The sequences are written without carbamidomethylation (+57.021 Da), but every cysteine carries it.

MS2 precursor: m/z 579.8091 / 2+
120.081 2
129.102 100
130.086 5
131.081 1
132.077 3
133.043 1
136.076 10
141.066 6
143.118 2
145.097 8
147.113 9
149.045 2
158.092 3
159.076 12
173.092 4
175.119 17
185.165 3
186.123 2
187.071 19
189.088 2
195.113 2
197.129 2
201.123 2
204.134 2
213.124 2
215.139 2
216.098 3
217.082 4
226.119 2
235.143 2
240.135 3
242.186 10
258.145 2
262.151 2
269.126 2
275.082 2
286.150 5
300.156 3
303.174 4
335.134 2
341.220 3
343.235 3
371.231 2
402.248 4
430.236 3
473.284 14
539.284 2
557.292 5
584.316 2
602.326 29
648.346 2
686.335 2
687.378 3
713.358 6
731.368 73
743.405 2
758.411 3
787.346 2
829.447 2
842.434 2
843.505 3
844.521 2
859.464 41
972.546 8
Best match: GEIKEEAVQR, confident, 99%
PTMs: none
Chemical formula: C48H83N15O18
Theoretical neutral mass: 1157.6041 Da
Mass error: -0.3 ppm
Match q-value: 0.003
Measured neutral mass: 1157.604 Da
Peptide ends: one end was not made by the enzyme
Order taken from the database: G1-E2
Fragment ions:
  158.092 y1-NH3+
  159.076 a2+
  175.119 y1+
  187.071 b2+
  240.135 int KE-H2O
  242.186 int IK
  258.145 int KE
  286.150 y2-NH3+
  300.156 b3+
  303.174 y2+
  371.231 int EIK
  402.248 y3+
  430.236 y7++
  473.284 y4+
  539.284 b5-H2O+
  557.292 b5+
  584.316 y5-H2O+
  602.326 y5+
  686.335 b6+
  713.358 y6-H2O+
  731.368 y6+
  842.434 y7-NH3+
  859.464 y7+
  972.546 y8+

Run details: Proteolysis: trypsin. The instrument in this experiment was Q Exactive HF; ions were fragmented by HCD.